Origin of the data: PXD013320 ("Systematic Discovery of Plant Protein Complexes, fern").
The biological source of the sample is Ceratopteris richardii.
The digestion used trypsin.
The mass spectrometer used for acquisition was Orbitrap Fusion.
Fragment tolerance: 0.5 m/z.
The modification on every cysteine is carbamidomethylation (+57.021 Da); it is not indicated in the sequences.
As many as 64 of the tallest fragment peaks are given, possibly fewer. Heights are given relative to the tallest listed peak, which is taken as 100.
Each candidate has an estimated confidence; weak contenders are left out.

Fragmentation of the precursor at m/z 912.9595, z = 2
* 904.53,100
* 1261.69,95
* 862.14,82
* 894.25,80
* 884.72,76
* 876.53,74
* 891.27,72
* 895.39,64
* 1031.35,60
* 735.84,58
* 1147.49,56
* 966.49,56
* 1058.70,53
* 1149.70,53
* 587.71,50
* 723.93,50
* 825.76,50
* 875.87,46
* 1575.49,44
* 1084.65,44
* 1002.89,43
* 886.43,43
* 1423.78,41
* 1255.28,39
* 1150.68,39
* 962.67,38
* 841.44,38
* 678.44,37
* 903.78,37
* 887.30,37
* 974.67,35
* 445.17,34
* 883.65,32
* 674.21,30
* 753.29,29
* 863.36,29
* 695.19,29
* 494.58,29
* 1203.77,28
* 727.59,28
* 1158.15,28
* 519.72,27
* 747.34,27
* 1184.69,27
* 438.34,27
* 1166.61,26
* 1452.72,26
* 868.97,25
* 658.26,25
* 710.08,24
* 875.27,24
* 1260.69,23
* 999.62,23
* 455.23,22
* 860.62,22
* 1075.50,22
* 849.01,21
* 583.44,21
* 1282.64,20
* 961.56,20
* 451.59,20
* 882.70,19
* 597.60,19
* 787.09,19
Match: QVSSYIADTTTANAQVR 0.99
Modified residues: none | Molecular formula: C76H125N23O29 | Monoisotopic mass: 1823.9014 Da | Precursor error: +1.7 ppm | Share of listed intensity explained: 12% | Cleavages seen: 7 of 16 | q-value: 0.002 | Precursor neutral mass: 1823.904 Da | Order not fixed by the main ion series: V2-S4, A7-D8, A12-R17
Assigned peaks:
| m/z | ion |
|---|---|
| 1147.49 | y11 |
| 1423.78 | y13 |
| 678.44 | b6 |
| 903.78 | precursor-H2O²⁺ |
| 658.26 | y6 |
| 1260.69 | y12 |
| 455.23 | y4-H2O |
| 860.62 | y8 |
| 849.01 | y16²⁺ |
| 961.56 | y9 |